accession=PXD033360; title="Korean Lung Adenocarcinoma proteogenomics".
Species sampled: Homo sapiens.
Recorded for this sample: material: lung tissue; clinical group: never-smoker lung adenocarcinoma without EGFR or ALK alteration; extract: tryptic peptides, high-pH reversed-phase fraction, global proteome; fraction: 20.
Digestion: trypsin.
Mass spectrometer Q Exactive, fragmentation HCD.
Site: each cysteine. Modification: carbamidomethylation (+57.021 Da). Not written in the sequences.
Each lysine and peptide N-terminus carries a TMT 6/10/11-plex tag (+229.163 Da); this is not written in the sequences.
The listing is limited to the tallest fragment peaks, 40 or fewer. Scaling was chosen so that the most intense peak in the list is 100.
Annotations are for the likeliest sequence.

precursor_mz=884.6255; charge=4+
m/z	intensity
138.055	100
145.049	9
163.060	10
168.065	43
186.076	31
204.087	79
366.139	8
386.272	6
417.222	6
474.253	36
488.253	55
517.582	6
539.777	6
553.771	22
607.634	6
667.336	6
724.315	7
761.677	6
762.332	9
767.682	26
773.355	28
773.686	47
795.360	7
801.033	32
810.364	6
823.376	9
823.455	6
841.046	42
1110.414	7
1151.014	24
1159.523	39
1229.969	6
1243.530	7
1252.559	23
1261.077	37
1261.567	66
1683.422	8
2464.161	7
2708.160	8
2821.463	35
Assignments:
mz,ion
138.06,HexNAc fragment oxonium
168.07,HexNAc-2H2O oxonium
186.08,HexNAc-H2O oxonium
204.09,HexNAc oxonium
366.14,HexHexNAc oxonium
386.27,b(1)
417.22,y(4)
488.25,b(6)^2
553.77,b(7)^2
667.34,b(9)^2
724.32,y(6)
773.36,Y0^3
773.69,Y0^3 13C
841.05,Y1^3
1159.52,Y0^2
1261.08,Y1^2
Best hit: RHEEGHMLN[+1216.4229]CTCFGQGR selected as M+1
Probability: 90%
Also possible: none found
Modifications: an N-glycan of composition HexNAc2Hex5 on N9
Formula: C137[13C]4H225N34[15N]O64S3
Theoretical neutral mass: 3533.4694 Da
Backbone bonds with an ion: 6 of 16
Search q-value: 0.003
From protein: Fibronectin (FN1, P02751)
Position in protein: 534-550
Residues whose order the peaks leave open: H2-H6, L8-N9, C10-T11, C12-F13, G14-R17